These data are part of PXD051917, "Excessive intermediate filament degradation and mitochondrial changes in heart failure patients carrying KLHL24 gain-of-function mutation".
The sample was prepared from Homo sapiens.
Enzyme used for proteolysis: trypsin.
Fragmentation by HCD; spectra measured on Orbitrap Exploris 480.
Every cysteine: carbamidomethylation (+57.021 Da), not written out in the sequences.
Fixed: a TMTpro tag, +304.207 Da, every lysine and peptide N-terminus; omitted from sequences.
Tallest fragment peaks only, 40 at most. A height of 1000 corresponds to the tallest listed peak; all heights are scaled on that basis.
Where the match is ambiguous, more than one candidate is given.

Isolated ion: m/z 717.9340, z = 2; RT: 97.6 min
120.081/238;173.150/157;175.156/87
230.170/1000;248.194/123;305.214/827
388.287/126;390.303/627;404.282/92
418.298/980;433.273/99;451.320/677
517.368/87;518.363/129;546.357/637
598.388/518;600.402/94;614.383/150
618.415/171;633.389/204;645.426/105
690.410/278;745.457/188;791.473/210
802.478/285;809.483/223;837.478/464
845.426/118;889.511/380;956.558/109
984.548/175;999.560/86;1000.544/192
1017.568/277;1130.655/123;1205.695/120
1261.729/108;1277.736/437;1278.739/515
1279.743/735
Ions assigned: 451.320 -> y1, 598.388 -> y2, 745.457 -> y3, 802.478 -> y4, 889.511 -> y5, 1017.568 -> y6, 418.298 -> b1, 546.357 -> b2, 633.389 -> b3, 690.410 -> b4, 837.478 -> b5, 984.548 -> b6, 999.560 -> y6-H2O, 1000.544 -> y6-NH3, 390.303 -> a1, 518.363 -> a2, 809.483 -> a5, 956.558 -> a6, 120.081 -> F immonium, 305.214 -> tag ion
Peptide: IQSGFFK (99%)
PTMs: only the fixed ones | Chemical formula: C56[13C]14H109N11[15N]4O16 | Explained intensity: 62% | Cleavages seen: 6 of 6 | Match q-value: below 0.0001 | From protein: Protein phosphatase 1 regulatory subunit 12B (PPP1R12B, O60237) | Protein positions: 327-333 | Species: Homo sapiens | Neutral mass: 1433.853 Da | Order not shown by the fragments: none